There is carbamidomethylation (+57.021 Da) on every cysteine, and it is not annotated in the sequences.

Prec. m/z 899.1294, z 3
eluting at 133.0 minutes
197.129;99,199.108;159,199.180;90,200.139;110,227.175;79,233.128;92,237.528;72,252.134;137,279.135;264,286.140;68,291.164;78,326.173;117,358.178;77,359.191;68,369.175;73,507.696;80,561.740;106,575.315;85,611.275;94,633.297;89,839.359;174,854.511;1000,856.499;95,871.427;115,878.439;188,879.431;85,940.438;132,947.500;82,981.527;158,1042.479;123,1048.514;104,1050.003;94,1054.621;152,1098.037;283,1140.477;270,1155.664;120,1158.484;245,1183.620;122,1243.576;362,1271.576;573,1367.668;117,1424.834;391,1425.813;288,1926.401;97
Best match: RFDEYQTMSIPTATSLPGAELVLR, fairly confident, 90%
Molecular formula: C119H191N31O38S; Calculated mass: 2694.3687 Da; Precursor error: -0.9 ppm; Matched intensity: 44%; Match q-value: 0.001; Species: Cupriavidus metallidurans; Order not fixed by the main ion series: R1-Q6, T7-S9, P11-A13, S15-L16, P17-R24
Fragment matches:
197.129;99 ?,199.108;159 ?,199.180;90 ?,200.139;110 ?,227.175;79 ?,233.128;92 ?,237.528;72 ?,252.134;137 ?,279.135;264 ?,286.140;68 ?,291.164;78 ?,326.173;117 ?,358.178;77 ?,359.191;68 ?,369.175;73 ?,507.696;80 ?,561.740;106 ?,575.315;85 ?,611.275;94 ?,633.297;89 ?,839.359;174 b6,854.511;1000 y8,856.499;95 ?,871.427;115 ?,878.439;188 ?,879.431;85 ?,940.438;132 ?,947.500;82 ?,981.527;158 ?,1042.479;123 ?,1048.514;104 ?,1050.003;94 ?,1054.621;152 y10,1098.037;283 ?,1140.477;270 b9-H2O,1155.664;120 y11,1158.484;245 b9,1183.620;122 ?,1243.576;362 a10,1271.576;573 b10,1367.668;117 ?,1424.834;391 y14,1425.813;288 ?,1926.401;97 ?

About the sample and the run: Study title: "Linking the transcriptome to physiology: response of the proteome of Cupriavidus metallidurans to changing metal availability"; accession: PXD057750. Origin (species): Cupriavidus metallidurans CH34. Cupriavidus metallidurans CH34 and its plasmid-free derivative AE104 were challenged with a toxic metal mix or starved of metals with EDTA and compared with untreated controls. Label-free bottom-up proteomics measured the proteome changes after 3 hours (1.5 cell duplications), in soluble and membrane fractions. Recorded for this sample: medium: Tris-buffered mineral salt medium with sodium gluconate. The proteins were cleaved with trypsin. Instrument = Orbitrap Exploris 480; fragmentation = HCD.